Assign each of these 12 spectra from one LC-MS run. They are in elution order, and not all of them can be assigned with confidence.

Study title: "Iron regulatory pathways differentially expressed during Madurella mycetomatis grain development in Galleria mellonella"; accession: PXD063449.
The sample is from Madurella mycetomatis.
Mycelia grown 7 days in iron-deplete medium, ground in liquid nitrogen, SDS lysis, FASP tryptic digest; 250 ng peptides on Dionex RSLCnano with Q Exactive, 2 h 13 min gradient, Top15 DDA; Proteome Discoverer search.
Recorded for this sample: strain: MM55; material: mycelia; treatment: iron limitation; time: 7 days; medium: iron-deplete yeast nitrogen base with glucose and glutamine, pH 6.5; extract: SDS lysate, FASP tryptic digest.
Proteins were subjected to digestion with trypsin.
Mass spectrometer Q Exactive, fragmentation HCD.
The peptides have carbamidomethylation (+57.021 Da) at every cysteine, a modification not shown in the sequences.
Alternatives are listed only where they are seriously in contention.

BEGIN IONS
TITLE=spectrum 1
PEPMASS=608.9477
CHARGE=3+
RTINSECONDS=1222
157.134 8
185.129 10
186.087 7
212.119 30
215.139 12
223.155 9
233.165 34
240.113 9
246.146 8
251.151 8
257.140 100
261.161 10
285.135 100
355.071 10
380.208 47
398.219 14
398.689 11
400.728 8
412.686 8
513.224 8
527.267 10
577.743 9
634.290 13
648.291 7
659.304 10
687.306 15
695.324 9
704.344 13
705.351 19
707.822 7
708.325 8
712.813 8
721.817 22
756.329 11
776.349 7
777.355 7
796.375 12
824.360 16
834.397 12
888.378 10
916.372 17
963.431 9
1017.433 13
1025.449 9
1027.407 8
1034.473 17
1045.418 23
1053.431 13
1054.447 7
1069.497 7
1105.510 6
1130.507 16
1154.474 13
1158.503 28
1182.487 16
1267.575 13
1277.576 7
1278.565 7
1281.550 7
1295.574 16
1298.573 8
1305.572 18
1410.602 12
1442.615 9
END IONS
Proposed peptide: HFIEGGDTGNREEHIN - 70%
Precursor neutral mass: 1823.821 Da
Peak assignments: y2 (246.146); y9 (1069.497); y12 (1298.573); b2 (285.135); b3 (398.219); b4 (527.267); b7 (756.329); b13 (1442.615); b13²⁺ (721.817); y12-NH3 (1281.550); y13-NH3 (1410.602); b3-H2O (380.208); b12-H2O (1295.574); b12-H2O²⁺ (648.291); b13-H2O²⁺ (712.813); a2 (257.140)

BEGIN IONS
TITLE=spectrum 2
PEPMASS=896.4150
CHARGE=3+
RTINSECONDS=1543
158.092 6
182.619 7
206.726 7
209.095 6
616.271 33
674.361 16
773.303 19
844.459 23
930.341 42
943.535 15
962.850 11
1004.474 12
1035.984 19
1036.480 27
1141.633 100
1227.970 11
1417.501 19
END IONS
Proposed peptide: KGGNSGDPDEDRSDDPTVGIGSVAAGGR selected as M+1 - 60%
Precursor neutral mass: 2686.223 Da (M+1 peak)
Peak assignments: y8 (674.361); y10 (844.459); y11 (943.535); y13 (1141.633); y21²⁺ (1035.984); b7 (616.271); b15²⁺ (773.303); y1-NH3 (158.092); y21²⁺ M+1 (1036.480)

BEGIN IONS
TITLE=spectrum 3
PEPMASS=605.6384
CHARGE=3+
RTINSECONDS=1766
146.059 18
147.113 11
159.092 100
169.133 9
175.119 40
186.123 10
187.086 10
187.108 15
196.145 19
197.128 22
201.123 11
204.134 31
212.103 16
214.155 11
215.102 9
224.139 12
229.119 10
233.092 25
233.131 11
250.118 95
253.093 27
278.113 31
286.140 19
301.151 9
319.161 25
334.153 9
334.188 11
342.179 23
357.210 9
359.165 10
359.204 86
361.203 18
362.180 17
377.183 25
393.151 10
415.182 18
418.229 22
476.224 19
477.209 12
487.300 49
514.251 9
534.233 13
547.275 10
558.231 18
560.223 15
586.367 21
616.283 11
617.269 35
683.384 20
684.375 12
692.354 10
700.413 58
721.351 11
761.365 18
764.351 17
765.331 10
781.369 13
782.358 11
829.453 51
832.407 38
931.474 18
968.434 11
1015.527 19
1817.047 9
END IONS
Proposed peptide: QLHDGTFWENVKPSR selected as M+1 - 99%
Chemical formula: C81H120N24O24
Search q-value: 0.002
Precursor neutral mass: 1813.893 Da (M+1 peak)
Peak assignments: y1 (175.119); y3 (359.204); y4 (487.300); y5 (586.367); y6 (700.413); y7 (829.453); y8 (1015.527); y3-NH3 (342.179); y6-NH3 (683.384); b2-H2O (224.139); b3-H2O (361.203); b3-NH3 (362.180); b4-H2O (476.224); b4-NH3 (477.209); b5-NH3 (534.233); b7-H2O (781.369); b8-NH3 (968.434); a2 (214.155); HD internal (253.093); FW internal (334.153); imm W (159.092)

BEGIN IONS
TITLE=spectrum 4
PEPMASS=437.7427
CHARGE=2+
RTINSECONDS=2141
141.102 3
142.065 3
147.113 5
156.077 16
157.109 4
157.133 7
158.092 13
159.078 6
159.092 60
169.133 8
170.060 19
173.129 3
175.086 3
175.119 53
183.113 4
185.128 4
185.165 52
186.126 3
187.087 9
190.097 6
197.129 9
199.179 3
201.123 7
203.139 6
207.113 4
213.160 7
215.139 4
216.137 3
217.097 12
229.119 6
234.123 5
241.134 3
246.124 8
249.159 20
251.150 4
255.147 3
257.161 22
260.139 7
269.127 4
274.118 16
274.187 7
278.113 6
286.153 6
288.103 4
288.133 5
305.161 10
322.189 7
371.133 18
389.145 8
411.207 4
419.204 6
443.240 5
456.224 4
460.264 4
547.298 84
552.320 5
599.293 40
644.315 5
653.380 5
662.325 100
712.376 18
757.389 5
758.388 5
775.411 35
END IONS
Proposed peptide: VLDSWVR - 99%
Chemical formula: C40H63N11O11
Precursor mass error: -0.0 ppm
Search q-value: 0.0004
Precursor neutral mass: 873.471 Da
Peak assignments: y1 (175.119); y2 (274.187); y3 (460.264); y4 (547.298); y5 (662.325); y6 (775.411); b2 (213.160); y1-H2O (157.109); y1-NH3 (158.092); y2-NH3 (257.161); y3-NH3 (443.240); y5-H2O (644.315); y6-NH3 (758.388); a2 (185.165); LD-CO internal (201.123); LD internal (229.119); SW-CO internal (246.124); SW internal (274.118); WV internal (286.153); DSW-H2O internal (371.133); DSW internal (389.145); imm W (159.092)

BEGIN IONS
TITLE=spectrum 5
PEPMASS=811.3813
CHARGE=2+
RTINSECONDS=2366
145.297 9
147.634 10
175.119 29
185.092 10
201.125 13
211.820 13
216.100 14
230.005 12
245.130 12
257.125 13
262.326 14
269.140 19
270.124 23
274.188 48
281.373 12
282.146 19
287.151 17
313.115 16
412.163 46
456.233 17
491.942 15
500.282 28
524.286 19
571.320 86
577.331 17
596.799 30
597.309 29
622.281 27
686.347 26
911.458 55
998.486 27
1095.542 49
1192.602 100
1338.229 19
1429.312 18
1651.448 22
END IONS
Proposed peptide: QWDPPSPQDAPEVR - 99%
Chemical formula: C71H104N20O24
Precursor mass error: -3.2 ppm
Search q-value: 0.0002
Precursor neutral mass: 1620.748 Da
Peak assignments: y1 (175.119); y2 (274.188); y4 (500.282); y5 (571.320); y6 (686.347); y8 (911.458); y8²⁺ (456.233); y9 (998.486); y10 (1095.542); y11 (1192.602); y11²⁺ (596.799); b3-H2O (412.163); a2 (287.151); PS internal (185.092); PPS internal (282.146); PPSPQD internal (622.281)

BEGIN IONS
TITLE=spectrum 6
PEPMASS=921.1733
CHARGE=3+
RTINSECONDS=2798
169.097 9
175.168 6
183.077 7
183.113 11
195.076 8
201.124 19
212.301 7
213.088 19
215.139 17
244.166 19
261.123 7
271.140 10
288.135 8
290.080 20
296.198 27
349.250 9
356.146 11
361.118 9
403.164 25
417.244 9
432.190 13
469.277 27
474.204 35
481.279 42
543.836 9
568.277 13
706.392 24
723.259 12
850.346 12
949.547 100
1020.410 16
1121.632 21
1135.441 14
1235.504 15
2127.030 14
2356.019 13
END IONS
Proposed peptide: VTLLSNATSPAEAQAALTAPPSAKPQPK selected as M+2 - 60%
Precursor neutral mass: 2760.498 Da (M+2 peak)
Peak assignments: y2 (244.166); y4 (469.277); y9 (949.547); y11 (1121.632); b2 (201.124); b2-H2O (183.113); b3-H2O (296.198); AQA internal (271.140); PPSAK internal (481.279); PAEAQA internal (568.277)

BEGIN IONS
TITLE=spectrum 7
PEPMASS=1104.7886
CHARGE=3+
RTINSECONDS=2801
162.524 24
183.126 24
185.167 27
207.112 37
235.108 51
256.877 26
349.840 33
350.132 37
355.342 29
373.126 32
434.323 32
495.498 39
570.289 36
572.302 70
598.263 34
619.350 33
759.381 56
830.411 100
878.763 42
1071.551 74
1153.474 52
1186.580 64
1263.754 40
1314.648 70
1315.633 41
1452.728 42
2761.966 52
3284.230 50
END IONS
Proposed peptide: YADDFDDYPDDGGSYYHQDGAIAGGGPSSAAR selected as M+2 - 60%
Precursor neutral mass: 3311.344 Da (M+2 peak)
Peak assignments: y9 (759.381); y10 (830.411); y13 (1071.551); y14 (1186.580); y15 (1314.648); b2 (235.108); b3 (350.132); a2 (207.112)

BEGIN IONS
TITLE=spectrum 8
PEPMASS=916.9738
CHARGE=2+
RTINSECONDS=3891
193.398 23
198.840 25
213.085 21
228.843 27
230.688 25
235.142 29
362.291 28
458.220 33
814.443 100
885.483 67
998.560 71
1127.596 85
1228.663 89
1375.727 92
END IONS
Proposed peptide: TEAGVFTEIAPIEVSGGR - 90%
Chemical formula: C80H129N21O28
Precursor mass error: +0.8 ppm
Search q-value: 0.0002
Precursor neutral mass: 1831.933 Da
Peak assignments: y8 (814.443); y9 (885.483); y10 (998.560); y11 (1127.596); y12 (1228.663); y13 (1375.727); b5 (458.220); b2-H2O (213.085)

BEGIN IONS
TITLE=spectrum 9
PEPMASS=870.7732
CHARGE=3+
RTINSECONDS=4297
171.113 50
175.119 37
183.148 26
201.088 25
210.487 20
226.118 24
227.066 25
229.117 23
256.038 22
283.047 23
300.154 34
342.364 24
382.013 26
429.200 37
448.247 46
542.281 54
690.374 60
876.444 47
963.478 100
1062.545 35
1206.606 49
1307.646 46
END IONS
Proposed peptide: VAEEIVYGNDLVTSGVSADLETATR selected as M+1 - 98%
Chemical formula: C111H181N29O43
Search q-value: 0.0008
Precursor neutral mass: 2609.298 Da (M+1 peak)
Peak assignments: y1 (175.119); y4 (448.247); y6 (690.374); y8 (876.444); y9 (963.478); y10 (1062.545); y12 (1206.606); y13 (1307.646); b2 (171.113); b3 (300.154); b4 (429.200); b5 (542.281); AE internal (201.088); DL internal (229.117)

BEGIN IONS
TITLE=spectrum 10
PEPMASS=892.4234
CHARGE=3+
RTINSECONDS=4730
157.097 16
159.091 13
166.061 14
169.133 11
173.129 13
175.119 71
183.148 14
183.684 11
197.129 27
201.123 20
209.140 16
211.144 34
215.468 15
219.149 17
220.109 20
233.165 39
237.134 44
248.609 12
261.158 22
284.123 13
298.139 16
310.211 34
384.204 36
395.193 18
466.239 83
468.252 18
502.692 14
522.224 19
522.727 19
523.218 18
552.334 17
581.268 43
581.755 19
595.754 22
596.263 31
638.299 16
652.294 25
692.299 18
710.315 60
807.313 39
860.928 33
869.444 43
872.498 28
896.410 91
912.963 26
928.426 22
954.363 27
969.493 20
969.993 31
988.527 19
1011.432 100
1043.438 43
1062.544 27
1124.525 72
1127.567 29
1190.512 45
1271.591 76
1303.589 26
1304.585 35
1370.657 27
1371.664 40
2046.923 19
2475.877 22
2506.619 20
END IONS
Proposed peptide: VHFKGEDDDFLVFLDSVEDYQR selected as M+2 - 99%
Chemical formula: C121H173N29O40
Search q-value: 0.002
Precursor neutral mass: 2674.248 Da (M+2 peak)
Peak assignments: y1 (175.119); y3 (466.239); y4 (581.268); y5 (710.315); y7 (896.410); y8 (1011.432); y9 (1124.525); y10 (1271.591); y11 (1370.657); b2 (237.134); b3 (384.204); b8 (928.426); b9 (1043.438); b9²⁺ (522.224); b10 (1190.512); b10²⁺ (595.754); b11 (1303.589); b11²⁺ (652.294); y5-H2O (692.299); a2 (209.140); FL-CO internal (233.165); FL internal (261.158); b9²⁺ M+1 (522.727); b11 M+1 (1304.585); y11 M+1 (1371.664)

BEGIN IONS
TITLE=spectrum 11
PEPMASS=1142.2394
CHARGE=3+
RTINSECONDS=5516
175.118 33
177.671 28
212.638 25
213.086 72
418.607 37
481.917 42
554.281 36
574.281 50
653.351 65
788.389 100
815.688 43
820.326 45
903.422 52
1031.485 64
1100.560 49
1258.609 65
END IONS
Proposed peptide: LTSEAIAEN(deam)DLSGIPDLVEVVNLQDSGPTEAAR - 30%; LTSEAIAENDLSGIPDLVEVVNLQDSGPTEAAR selected as M+1 - 30%
Precursor neutral mass: 3423.696 Da
Peak assignments for the leading candidate: y1 (175.118); y8 (788.389); y9 (903.422); y10 (1031.485); y12 (1258.609); PDLVE internal (554.281); PDLVEV internal (653.351)

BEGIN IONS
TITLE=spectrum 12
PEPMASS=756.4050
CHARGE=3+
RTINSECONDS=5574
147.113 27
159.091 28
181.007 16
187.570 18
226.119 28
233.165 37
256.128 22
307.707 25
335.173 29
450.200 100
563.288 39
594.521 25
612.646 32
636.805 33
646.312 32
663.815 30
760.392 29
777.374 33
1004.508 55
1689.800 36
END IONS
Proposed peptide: SFKDPAISTGIFLLDVLN(deam)GMK - 90%
Chemical formula: C104H167N23O31S
Precursor mass error: +0.6 ppm
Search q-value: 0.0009
Precursor neutral mass: 2266.193 Da
Peak assignments: y1 (147.113); y3 (335.173); y4 (450.200); y5 (563.288); y7 (777.374); b6 (646.312); b10 (1004.508)